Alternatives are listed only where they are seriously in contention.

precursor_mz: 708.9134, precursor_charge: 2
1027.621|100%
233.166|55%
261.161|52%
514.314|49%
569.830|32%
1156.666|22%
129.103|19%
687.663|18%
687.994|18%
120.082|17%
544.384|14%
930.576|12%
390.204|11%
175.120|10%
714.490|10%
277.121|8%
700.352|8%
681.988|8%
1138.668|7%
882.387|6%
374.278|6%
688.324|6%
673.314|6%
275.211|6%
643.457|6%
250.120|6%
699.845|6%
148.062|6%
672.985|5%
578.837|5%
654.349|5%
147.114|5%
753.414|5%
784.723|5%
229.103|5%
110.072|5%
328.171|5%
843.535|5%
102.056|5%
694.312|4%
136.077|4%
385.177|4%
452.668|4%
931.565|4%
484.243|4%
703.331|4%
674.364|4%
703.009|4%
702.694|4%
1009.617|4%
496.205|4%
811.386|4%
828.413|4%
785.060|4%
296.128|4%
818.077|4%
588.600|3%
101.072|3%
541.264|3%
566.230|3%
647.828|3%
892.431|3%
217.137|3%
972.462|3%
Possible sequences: {"LFEPSEAVGIVKK": "99%"}
Modified residues: none; Elemental formula: C66H109N15O19; Mass error: +6.9 ppm; Explained intensity: 68%; Bond coverage: 10 of 12; Species: Acididesulfobacillus acetoxydans; Precursor neutral mass: 1415.812 Da; Peptide ends: one end was not made by the enzyme
Matched peaks:
1027.621 y10
233.166 a2
261.161 b2
514.314 y10(2+)
569.830 y11-18(2+)
1156.666 y11
129.103 y1-18
120.082 imm. F
544.384 y5
930.576 y9
390.204 b3
714.490 y7
277.121 int(FE)
374.278 y3
275.211 y2
643.457 y6
578.837 y11(2+)
147.114 y1
843.535 y8
102.056 imm. E
385.177 int(PSEA)
484.243 int(PSEAV)
703.331 b6
1009.617 y10-18
541.264 int(PSEAVG)

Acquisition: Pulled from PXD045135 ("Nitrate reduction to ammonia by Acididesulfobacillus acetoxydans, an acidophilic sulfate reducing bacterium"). In terms of species, the sample is from Acididesulfobacillus acetoxydans. The digest was prepared with trypsin. Acquisition: HCD on Orbitrap Exploris 480.